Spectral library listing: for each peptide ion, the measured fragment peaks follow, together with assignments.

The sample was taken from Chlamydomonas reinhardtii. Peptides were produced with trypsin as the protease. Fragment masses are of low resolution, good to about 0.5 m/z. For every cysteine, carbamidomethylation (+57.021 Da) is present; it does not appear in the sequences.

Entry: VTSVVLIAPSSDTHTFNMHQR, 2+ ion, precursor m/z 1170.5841
(1902.08) 3 b18 iso1, (1901.20) 3 b18, (1856.01) 5 y16 iso1, (1854.94) 6 y16, (1743.90) 4, (1742.94) 13 y15 iso1, (1741.89) 12 y15, (1651.59) 5,
(1650.65) 4, (1630.81) 16, (1629.80) 50 y14 iso1, (1628.82) 56 y14, (1612.81) 4 y14-NH3 iso1, (1611.80) 7 y14-NH3, (1610.83) 5 y14-H2O, (1596.73) 4,
(1595.67) 3, (1594.76) 3, (1593.74) 3, (1560.68) 3, (1559.78) 26, (1558.77) 82 y13 iso1, (1557.79) 100 y13, (1541.75) 6 y13-NH3 iso1,
(1540.71) 10 y13-NH3, (1539.78) 7 y13-H2O, (1509.95) 3, (1461.80) 3 y12 iso1, (1460.74) 3 y12, (1407.85) 3 b14, (1399.91) 5, (1398.97) 8,
(1373.70) 3 y11, (1356.22) 3, (1318.87) 5, (1293.67) 4, (1292.74) 8, (1291.76) 8, (1290.81) 4, (1287.69) 3 y10 iso1,
(1286.66) 3 y10, (1265.33) 5, (1264.38) 6, (1252.69) 3 b13-H2O, (1154.48) 4, (1153.40) 10, (1140.85) 3, (1136.70) 3,
(1133.77) 6, (1133.08) 8, (1130.98) 4, (1128.69) 3, (1127.75) 3, (1110.85) 3, (1109.79) 4, (1085.02) 6,
(1071.63) 3, (1070.75) 12 y8 or y19²⁺, (1063.69) 4, (1022.62) 3, (1015.60) 3, (1009.73) 3, (978.29) 7, (977.51) 5,
(962.80) 6, (961.90) 3, (955.10) 11, (954.25) 27, (953.39) 15, (934.64) 4 y7 iso1, (933.49) 6 y7, (928.23) 10 y16²⁺,
(919.16) 3, (871.78) 7, (832.42) 4 y6, (815.09) 9 y14²⁺, (797.54) 5, (783.49) 3 b8, (779.62) 8 y13²⁺, (770.58) 3,
(766.69) 3 b8-H2O iso1, (765.51) 5 b8-H2O, (694.44) 4 b7-H2O, (685.41) 7 y5, (684.42) 5, (670.46) 4, (666.47) 5, (652.49) 3,
(646.81) 3, (613.47) 3, (599.32) 5 b6, (595.36) 4, (581.42) 4 b6-H2O, (571.35) 4 y4, (565.43) 3, (500.48) 4,
(494.33) 4, (482.38) 4, (440.24) 3 y3, (381.37) 4
Chance of being right: 99%

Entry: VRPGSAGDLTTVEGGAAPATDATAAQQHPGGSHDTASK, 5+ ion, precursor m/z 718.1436
(1060.30) 5, (1025.59) 22, (1024.74) 56 y21²⁺, (1016.71) 4, (1015.76) 8, (976.76) 3, (962.72) 4, (954.58) 3 b10,
(941.17) 3, (940.34) 4, (912.67) 7, (890.15) 5, (879.40) 3, (878.68) 10 y28³⁺, (866.44) 4, (865.70) 3,
(855.54) 4, (854.39) 5, (853.40) 5 b9, (852.49) 4, (849.18) 6, (846.16) 3, (845.11) 15, (832.74) 7,
(817.88) 3, (816.07) 5, (815.13) 22, (812.86) 11, (812.10) 49 y26³⁺, (806.93) 3, (806.06) 33, (799.73) 4,
(798.06) 5, (797.10) 15 y16²⁺, (782.88) 3, (771.03) 12, (770.33) 10 b17²⁺, (768.99) 71 y25³⁺, (763.65) 3, (762.78) 8,
(761.54) 7, (753.27) 4, (750.74) 5, (749.89) 15 y24³⁺, (747.53) 5, (746.60) 11 y15²⁺, (743.67) 3, (741.41) 7,
(740.47) 3 b8, (735.17) 7, (710.67) 6, (709.59) 3, (708.54) 7, (707.47) 38 y22³⁺, (706.23) 3, (705.07) 6,
(702.84) 4, (702.09) 6, (701.05) 8, (700.29) 6, (699.52) 12 b15²⁺, (698.65) 3, (696.58) 3, (695.49) 6,
(693.68) 6, (690.87) 6, (687.62) 4, (685.61) 3, (684.75) 9, (683.63) 100 y21³⁺, (677.65) 23, (675.95) 4,
(672.09) 6, (671.04) 25 b14²⁺, (667.42) 3, (661.61) 4, (659.48) 4, (643.52) 7, (642.57) 48 b13²⁺, (636.15) 3,
(634.02) 9, (629.52) 5, (627.42) 3, (625.46) 29 b7, (624.49) 3, (611.31) 3, (592.96) 3, (578.97) 4,
(577.98) 28 b12²⁺, (569.48) 15, (568.79) 21, (563.93) 4, (559.96) 6, (546.04) 4, (528.51) 7, (519.94) 6,
(519.32) 9, (510.53) 4, (477.88) 6, (368.22) 4
Chance of being right: 99%